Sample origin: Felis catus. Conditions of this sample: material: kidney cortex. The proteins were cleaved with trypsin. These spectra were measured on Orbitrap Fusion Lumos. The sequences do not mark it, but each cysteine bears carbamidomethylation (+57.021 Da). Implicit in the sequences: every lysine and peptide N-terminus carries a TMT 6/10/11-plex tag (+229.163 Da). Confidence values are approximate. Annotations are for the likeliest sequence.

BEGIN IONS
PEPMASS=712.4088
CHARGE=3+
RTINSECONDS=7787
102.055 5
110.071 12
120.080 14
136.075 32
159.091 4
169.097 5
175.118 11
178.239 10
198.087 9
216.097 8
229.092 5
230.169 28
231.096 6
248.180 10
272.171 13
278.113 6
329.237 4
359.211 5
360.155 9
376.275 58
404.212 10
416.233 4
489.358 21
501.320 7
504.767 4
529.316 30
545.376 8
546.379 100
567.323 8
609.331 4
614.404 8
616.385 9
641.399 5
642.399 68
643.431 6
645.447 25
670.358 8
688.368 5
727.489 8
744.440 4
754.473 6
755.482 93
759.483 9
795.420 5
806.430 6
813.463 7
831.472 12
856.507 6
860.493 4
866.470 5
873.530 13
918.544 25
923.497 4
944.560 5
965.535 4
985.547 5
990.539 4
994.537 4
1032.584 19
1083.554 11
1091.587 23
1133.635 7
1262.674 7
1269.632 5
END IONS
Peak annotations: 376.28 [y1 +K] | 489.36 [y2 +L] | 546.38 [y3 +G] | 645.45 [y4 +V] | 759.48 [y5 +N] | 873.53 [y6 +N] | 609.33 [y9^2 +NTE] | 860.49 [y13^2] | 359.21 [b1 +E] | 416.23 [b2 +G] | 529.32 [b3 +L] | 642.40 [b4 +L] | 755.48 [b5 +L] | 918.54 [b6 +Y] | 1032.58 [b7 +N] | 1133.64 [b8 +T] | 1262.67 [b9 +E] | 856.51 [y6-17] | 985.55 [y7-17] | 501.32 [a3] | 614.40 [a4] | 727.49 [a5] | 198.09 [int(NT-18)] | 216.10 [int(NT)] | 229.09 [int(NN)] | 231.10 [int(TE)] | 278.11 [int(YN)] | 102.06 [immonium E] | 136.08 [immonium Y] | 230.17 [cleaved tag]
First choice: EGLLLYNTENNVGLK, probability 0.99
Modifications: only the fixed ones; Molecular formula: C90[13C]8H161N21[15N]2O29; Intensity explained: 71%; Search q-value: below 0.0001; Taxon: Felis catus; Observed mass: 2134.205 Da; Residues whose order the peaks leave open: none
Probably mixed in: ISSVQSIVPALEIANAHR (3+), giving 175.12 [y1] | 616.39 [b4] | 744.44 [b5] | 831.47 [b6] | 923.50 [y8] | 944.56 [b7] | 994.54 [y9] | 1091.59 [y10]